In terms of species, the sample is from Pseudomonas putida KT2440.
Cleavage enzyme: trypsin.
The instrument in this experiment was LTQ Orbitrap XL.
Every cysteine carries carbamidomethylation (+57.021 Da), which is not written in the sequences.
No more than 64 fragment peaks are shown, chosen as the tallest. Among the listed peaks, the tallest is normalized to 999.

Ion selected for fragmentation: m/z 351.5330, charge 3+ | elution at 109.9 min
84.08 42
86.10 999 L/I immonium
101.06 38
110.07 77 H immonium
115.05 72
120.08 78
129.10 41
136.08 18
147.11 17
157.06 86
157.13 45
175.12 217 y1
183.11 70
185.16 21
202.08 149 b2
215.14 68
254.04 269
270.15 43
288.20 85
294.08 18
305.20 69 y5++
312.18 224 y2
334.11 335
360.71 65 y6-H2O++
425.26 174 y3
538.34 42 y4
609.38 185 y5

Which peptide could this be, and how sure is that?
SNLEALIHR
Est. probability: 95%
Other possibilities: SNLEALLHR (5%)
The sequence fits with Ile and with Leu.

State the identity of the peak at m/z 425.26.
For m/z 425.26, the assignment is y3: the last 3 residues (IHR), charge 1+.